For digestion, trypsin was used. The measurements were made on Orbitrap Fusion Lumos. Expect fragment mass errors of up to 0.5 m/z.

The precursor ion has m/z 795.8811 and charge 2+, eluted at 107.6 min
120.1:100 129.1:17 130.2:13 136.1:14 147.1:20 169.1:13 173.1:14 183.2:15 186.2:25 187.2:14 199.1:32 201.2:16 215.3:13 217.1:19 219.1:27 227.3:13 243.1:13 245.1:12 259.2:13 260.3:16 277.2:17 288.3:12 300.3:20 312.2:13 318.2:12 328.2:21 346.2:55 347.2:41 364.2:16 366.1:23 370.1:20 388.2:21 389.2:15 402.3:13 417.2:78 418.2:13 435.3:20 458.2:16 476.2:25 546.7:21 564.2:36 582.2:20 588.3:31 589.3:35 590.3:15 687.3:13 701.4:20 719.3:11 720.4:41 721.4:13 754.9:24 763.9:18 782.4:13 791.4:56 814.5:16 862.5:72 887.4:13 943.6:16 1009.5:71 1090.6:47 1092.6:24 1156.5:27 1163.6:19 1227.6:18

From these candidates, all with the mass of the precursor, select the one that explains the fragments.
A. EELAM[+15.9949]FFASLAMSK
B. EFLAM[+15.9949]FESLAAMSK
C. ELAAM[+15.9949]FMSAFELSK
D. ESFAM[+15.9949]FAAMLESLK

Answer: D
Matched b and y ions per candidate: 3 for A, 3 for B, 4 for C and 15 for D.

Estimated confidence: confident
Fragment assignments: 147.1 y1; 476.2 y4; 589.3 y5; 720.4 y6; 791.4 y7; 862.5 y8; 1009.5 y9; 1156.5 y10; 1227.6 y11; 217.1 b2; 364.2 b3; 435.3 b4; 582.2 b5; 129.1 y1-H2O; 243.1 y2-NH3; 458.2 y4-H2O; 199.1 b2-H2O; 346.2 b3-H2O; 417.2 b4-H2O; 564.2 b5-H2O; 782.4 b7-H2O; 120.1 immonium F; 418.2 b4-H2O M+1; 590.3 y5 M+1; 721.4 y6 M+1